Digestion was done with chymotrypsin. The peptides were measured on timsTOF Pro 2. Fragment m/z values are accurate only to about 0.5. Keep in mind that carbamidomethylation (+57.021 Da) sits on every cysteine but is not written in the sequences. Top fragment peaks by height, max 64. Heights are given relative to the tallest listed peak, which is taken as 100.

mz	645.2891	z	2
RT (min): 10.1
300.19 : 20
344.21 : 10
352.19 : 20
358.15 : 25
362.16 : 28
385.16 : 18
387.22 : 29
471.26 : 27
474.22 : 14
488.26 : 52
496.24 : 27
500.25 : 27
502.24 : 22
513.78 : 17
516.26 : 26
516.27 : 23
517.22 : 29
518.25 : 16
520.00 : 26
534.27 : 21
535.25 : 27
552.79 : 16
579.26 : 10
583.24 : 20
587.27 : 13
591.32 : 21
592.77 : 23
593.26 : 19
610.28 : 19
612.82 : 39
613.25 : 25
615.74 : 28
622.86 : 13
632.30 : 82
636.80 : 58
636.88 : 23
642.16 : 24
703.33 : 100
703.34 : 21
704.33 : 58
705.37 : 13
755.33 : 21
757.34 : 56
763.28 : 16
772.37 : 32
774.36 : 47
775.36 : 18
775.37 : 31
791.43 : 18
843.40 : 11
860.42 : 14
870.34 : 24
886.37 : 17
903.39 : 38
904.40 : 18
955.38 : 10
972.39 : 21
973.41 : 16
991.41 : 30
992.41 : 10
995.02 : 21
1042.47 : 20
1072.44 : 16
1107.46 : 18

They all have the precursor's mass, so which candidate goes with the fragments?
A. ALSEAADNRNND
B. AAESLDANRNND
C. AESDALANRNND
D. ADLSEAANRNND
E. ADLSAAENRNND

D, that is, ADLSEAANRNND.

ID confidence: secure
Ion assignments:
362.16 y3
518.25 y4
632.30 y5
703.33 y6
352.19 y6²⁺
774.36 y7
903.39 y8
300.19 b3
387.22 b4
516.26 b5
587.27 b6
772.37 b8
1042.47 b10
500.25 y4-H2O
757.34 y7-NH3
886.37 y8-NH3
972.39 y9-H2O
755.33 b8-NH3
488.26 a5
775.36 y7 isotope
904.40 y8 isotope